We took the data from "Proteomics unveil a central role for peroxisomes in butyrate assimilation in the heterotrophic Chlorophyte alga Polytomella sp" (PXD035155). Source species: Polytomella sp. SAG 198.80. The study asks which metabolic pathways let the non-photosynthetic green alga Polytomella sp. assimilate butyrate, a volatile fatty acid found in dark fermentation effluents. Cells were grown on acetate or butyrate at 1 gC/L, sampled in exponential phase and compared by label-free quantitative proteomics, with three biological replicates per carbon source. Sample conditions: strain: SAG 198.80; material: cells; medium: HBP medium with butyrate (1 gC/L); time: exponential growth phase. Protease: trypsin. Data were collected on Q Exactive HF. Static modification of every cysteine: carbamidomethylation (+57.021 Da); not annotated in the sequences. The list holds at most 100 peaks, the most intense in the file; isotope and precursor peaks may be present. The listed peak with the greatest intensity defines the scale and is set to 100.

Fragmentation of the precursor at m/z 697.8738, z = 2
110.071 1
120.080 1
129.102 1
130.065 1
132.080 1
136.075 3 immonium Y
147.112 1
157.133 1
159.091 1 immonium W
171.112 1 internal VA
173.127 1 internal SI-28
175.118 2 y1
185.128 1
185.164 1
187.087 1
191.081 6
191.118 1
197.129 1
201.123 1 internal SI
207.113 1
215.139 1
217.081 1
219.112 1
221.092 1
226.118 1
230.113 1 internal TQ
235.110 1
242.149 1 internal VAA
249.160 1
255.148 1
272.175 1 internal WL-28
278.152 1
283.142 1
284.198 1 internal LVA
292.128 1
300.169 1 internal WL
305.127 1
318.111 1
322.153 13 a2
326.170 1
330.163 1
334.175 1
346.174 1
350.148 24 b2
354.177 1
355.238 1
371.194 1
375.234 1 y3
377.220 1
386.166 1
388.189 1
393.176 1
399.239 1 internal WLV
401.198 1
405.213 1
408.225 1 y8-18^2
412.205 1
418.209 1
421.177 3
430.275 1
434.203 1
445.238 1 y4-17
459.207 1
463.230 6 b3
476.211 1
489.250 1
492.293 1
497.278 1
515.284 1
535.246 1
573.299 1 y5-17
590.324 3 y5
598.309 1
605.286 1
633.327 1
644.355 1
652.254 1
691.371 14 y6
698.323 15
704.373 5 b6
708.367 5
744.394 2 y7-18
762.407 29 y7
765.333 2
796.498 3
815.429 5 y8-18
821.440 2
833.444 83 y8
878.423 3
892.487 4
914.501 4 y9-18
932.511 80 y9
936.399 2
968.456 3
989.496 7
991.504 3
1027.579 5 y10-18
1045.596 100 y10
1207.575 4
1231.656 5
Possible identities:
1) YWLVAATQSSIR (0.99)
PTMs: none; Elemental formula: C64H99N17O18; Error: -1.7 ppm; From protein: Guanine nucleotide-binding protein subunit beta-like protein (PPAR00522_LOCUS1000, A0A7S0UK89); Stretches of unproven order: Y1-W2, Q8-S9, S10-I11